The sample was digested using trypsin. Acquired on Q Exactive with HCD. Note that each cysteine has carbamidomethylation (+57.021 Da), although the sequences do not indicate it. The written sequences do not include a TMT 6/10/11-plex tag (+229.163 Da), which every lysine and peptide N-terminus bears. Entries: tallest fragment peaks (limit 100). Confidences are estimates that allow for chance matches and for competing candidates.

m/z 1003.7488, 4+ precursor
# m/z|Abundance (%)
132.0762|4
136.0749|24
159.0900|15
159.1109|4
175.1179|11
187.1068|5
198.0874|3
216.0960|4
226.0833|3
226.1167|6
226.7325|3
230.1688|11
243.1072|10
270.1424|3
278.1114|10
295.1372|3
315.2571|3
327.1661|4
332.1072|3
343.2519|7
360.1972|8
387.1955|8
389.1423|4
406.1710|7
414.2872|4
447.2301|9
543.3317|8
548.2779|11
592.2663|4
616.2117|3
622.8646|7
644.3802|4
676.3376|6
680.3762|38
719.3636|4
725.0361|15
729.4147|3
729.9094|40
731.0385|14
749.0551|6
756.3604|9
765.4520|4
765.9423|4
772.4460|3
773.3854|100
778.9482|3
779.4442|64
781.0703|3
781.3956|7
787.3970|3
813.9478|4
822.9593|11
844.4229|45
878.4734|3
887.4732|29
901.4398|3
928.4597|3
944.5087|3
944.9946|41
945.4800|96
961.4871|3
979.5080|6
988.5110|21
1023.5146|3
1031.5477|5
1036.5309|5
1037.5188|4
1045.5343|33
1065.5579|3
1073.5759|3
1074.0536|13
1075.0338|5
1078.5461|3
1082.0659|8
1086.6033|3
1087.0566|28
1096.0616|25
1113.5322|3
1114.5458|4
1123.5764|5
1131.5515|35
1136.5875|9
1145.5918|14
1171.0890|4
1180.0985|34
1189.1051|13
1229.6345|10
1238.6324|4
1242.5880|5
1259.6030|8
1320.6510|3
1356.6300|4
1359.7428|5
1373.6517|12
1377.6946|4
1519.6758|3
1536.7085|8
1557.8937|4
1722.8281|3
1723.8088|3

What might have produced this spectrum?
LAETQDKDVVSEDSNTVSVYNQWTAPQTSGQR, confident, 99%

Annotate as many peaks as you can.
136.07 (Imm-Y), 159.09 (Imm-W), 159.11 (int VS-CO), 175.12 (y1), 187.11 (int VS), 198.09 (int NT-H2O), 216.10 (int NT), 226.12 (int PQ), 230.17 (whole tag), 243.11 (int NQ), 270.14 (int TAP), 278.11 (int YN), 315.26 (a1), 327.17 (int PQT), 332.11 (int SED), 343.25 (b1), 360.20 (y3), 387.20 (y7++), 406.17 (int YNQ), 414.29 (b2), 447.23 (y4), 543.33 (b3), 548.28 (y5), 622.86 (b7++), 644.38 (b4), 676.34 (y6), 680.38 (b8++), 729.91 (b9++), 756.36 (y7-NH3), 772.45 (b5), 773.39 (y7), 779.44 (b10++), 813.95 (b11-H2O++), 822.96 (b11++), 844.42 (y8), 878.47 (b12-H2O++), 887.47 (b6), 944.99 (b13++), 945.48 (y9), 979.51 (b14-H2O++), 988.51 (b14++), 1036.53 (b15-H2O++), 1045.53 (b15++), 1087.06 (b16-H2O++), 1096.06 (b16++), 1113.53 (y10-H2O), 1131.55 (y10), 1136.59 (b17-H2O++), 1145.59 (b17++), 1180.10 (b18-H2O++), 1189.11 (b18++), 1229.63 (b19-H2O++), 1238.63 (b19++), 1242.59 (y11-NH3), 1259.60 (y11), 1356.63 (y12-NH3), 1359.74 (b8), 1373.65 (y12), 1519.68 (y13-NH3), 1536.71 (y13), 1557.89 (b10), 1722.83 (y15), 1723.81 (y15 iso1)

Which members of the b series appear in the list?
b1, b2, b3, b4, b5, b6, b7, b8, b9, b10, b11, b13, b14, b15, b16, b17, b18 and b19.

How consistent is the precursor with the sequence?
Expected m/z 1003.7539; deviation -5.0 ppm.

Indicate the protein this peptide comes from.
Acyl-CoA-binding domain-containing protein 4 (ACBP4, Q9MA55), residues 149 to 180 (not unique: other genes encoding it, 4).

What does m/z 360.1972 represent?
The signal at m/z 360.1972 corresponds to y3, namely the last 3 residues (GQR), charge 1+.